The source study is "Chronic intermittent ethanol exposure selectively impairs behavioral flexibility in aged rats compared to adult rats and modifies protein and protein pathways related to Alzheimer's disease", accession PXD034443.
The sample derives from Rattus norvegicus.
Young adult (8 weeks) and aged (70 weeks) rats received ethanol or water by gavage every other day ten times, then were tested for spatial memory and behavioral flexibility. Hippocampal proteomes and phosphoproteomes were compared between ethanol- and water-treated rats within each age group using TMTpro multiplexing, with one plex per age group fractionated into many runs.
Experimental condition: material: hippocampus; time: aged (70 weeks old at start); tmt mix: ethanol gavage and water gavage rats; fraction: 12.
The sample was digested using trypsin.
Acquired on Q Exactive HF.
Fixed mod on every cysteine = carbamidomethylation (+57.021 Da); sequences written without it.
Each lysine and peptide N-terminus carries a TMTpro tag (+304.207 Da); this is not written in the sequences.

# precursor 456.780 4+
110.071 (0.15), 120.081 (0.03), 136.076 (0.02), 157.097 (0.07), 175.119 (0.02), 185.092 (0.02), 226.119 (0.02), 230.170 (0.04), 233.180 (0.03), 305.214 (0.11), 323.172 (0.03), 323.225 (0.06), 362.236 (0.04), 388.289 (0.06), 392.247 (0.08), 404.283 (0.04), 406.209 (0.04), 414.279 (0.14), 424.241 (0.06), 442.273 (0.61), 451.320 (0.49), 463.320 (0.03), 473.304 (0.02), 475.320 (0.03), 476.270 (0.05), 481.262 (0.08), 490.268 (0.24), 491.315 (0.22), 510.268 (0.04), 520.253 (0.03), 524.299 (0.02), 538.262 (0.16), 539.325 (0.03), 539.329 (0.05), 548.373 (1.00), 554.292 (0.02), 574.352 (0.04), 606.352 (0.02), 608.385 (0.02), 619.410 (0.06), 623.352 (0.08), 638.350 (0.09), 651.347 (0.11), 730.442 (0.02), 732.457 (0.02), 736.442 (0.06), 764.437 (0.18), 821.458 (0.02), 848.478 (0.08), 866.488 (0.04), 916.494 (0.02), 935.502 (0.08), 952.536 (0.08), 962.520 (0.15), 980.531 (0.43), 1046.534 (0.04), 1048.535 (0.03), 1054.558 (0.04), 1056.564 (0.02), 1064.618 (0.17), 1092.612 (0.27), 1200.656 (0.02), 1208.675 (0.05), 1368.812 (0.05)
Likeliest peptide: HPPQTNLLAPK 99%
Modifications: only the fixed ones
Molecular formula: C71[13C]14H140N18[15N]4O21
Calculated mass: 1823.0914 Da
Share of listed intensity explained: 62%
Backbone bonds with an ion: 8 of 10
Species: Rattus norvegicus
What each peak is: 451.320 = y1, 548.373 = y2, 619.410 = y3, 442.273 = b1, 539.325 = b2, 764.437 = b4, 490.268 = b6 2+, 1092.612 = b7, 424.241 = b5-H2O 2+, 481.262 = b6-H2O 2+, 414.279 = a1, 608.385 = a3, 736.442 = a4, 1064.618 = a7, 226.119 = internal-PQ, 323.172 = internal-PPQ, 538.262 = internal-PPQTN, 554.292 = internal-PQTNL, 651.347 = internal-PPQTNL, 110.071 = immonium H, 305.214 = whole tag